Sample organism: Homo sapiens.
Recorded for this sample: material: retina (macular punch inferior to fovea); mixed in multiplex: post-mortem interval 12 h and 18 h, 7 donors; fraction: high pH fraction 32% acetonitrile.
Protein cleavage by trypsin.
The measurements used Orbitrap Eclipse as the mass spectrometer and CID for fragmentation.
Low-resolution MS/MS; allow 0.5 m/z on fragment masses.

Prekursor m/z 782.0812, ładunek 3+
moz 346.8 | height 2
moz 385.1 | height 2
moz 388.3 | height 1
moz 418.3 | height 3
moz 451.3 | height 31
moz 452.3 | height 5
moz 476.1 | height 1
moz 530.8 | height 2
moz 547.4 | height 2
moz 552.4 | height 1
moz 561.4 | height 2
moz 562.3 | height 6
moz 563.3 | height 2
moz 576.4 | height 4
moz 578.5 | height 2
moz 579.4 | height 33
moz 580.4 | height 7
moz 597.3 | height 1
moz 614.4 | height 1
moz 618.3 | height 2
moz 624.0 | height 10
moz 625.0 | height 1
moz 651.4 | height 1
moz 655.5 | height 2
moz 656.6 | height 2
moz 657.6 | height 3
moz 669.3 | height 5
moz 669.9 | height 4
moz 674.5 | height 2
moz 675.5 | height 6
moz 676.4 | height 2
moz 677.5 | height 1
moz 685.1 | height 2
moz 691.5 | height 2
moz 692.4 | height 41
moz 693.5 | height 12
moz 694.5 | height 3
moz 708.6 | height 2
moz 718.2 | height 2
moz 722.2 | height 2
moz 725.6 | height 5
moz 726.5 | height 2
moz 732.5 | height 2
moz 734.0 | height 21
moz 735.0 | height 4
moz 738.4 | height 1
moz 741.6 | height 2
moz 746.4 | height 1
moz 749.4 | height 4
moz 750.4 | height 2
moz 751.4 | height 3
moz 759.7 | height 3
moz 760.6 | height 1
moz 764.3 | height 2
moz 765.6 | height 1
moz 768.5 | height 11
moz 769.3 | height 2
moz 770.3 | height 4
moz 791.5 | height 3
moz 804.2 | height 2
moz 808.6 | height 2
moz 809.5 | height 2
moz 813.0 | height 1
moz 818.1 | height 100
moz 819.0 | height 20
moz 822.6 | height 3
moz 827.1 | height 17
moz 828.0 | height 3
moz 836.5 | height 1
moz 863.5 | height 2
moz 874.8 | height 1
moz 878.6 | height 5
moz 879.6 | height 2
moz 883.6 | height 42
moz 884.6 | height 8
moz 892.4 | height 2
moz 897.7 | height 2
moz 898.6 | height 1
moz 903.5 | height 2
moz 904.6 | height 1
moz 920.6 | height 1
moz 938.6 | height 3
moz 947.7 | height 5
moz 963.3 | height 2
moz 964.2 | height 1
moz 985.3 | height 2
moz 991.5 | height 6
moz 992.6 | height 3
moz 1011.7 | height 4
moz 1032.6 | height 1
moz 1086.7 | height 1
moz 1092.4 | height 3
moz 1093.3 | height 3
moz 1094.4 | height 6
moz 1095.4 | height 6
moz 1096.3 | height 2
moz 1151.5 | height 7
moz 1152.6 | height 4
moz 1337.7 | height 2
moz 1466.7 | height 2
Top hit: (+304.21)-LEAMNQC(+57.02)WESVLQK(+304.21) (prob. 0.99)
Elemental formula: C90[13C]14H168N22[15N]4O30S2 | Share of listed intensity explained: 69% | Backbone bonds with an ion: 13 of 13 | Taxon: Homo sapiens | Precursor neutral mass: 2343.222 Da | Order not shown by the fragments: none
Annotated peaks: b1 418.3; y1 451.3; y1 M+1 452.3; b2 547.4; y2-H2O 561.4; y2-NH3 562.3; y2-NH3 M+1 563.3; b7 2+ 576.4; y2 579.4; y2 M+1 580.4; b3 618.3; b8 2+ 669.3; y3-H2O 674.5; y3-NH3 675.5; y3-NH3 M+1 676.4; y3 692.4; y3 M+1 693.5; b9 2+ 734.0; b4 749.4; b4 M+1 750.4; b10-H2O 2+ 768.5; y4 791.5; b11-H2O 2+ 818.1; b11 2+ 827.1; b5 863.5; y5 878.6; y5 M+1 879.6; b12 2+ 883.6; b6 991.5; b6 M+1 992.6; b7 1151.5; b7 M+1 1152.6; b8 1337.7; b9 1466.7